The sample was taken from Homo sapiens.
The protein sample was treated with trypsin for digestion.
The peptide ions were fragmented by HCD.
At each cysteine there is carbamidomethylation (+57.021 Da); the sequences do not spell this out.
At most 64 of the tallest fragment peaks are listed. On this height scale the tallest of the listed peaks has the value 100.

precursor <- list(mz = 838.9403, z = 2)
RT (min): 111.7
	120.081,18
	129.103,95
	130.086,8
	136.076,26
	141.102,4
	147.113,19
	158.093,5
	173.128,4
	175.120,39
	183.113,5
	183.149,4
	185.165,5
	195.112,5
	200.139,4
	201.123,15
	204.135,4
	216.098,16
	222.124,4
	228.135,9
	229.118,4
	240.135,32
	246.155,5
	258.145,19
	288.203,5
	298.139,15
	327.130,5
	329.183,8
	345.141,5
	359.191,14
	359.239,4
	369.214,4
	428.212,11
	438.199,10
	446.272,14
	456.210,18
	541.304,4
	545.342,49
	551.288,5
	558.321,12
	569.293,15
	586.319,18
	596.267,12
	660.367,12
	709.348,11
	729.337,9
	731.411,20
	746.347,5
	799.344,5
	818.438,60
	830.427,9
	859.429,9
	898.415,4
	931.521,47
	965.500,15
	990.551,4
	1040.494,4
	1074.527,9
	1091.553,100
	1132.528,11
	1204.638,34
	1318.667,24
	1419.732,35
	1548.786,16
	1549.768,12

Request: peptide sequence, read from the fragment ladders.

At charge 2+, a precursor m/z of 838.9403 gives a neutral mass of 1675.866 Da.

y ladder as read from the C-terminus, with water plus a proton (19.018) as the base:
y1 175.120: +156.102 = R
y2 246.155: +71.035 = A
y3 359.239: +113.084 = L/I
y4 446.272: +87.033 = S
y5 545.342: +99.070 = V
y6 660.367: +115.025 = D
y7 731.411: +71.044 = A
y8 818.438: +87.027 = S
y9 931.521: +113.083 = L/I
y10 1091.553: +160.032 = C(+57.02)
y11 1204.638: +113.085 = L/I
y12 1318.667: +114.029 = N
y13 1419.732: +101.065 = T
y14 1548.786: +129.054 = E
MH+ minus the last y ion: 128.09 = K

b series, read from the N-terminus, starting from a proton (1.007):
b2 258.145: +257.138 = possibly E + K, or R + T
b3 359.191: +101.046 = T
b5 586.319: +227.128 = possibly A + R, or L/I + N, or Q + V
b6 746.347: +160.028 = C(+57.02)
b7 859.429: +113.082 = L/I
b 1132.528: +273.099 = possibly C(+57.02) + L/I, or S + W

The peptide that matches is KETNLCLSADVSLAR, with a calculated mass of 1675.856 Da. Note that the steps do not separate L from I.

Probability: 0.99
Peak annotations: {"175.120": "y1+", "246.155": "y2+", "359.239": "y3+", "446.272": "y4+", "545.342": "y5+", "660.367": "y6+", "731.411": "y7+", "818.438": "y8+", "931.521": "y9+", "1091.553": "y10+", "1204.638": "y11+", "1318.667": "y12+", "1419.732": "y13+", "1548.786": "y14+", "258.145": "b2+", "359.191": "b3+", "586.319": "b5+", "746.347": "b6+", "859.429": "b7+", "1132.528": "b10+", "158.093": "y1-NH3+", "1074.527": "y10-NH3+", "240.135": "b2-H2O+", "456.210": "b4-NH3+", "569.293": "b5-NH3+", "558.321": "a5+", "830.427": "prec-NH3++", "173.128": "int(LS-CO)", "183.113": "int(LS-H2O)", "200.139": "int(NL-CO)", "201.123": "int(LS)", "216.098": "int(TN)", "228.135": "int(NL)", "327.130": "int(ETN-H2O)", "329.183": "int(TNL)", "345.141": "int(ETN)"}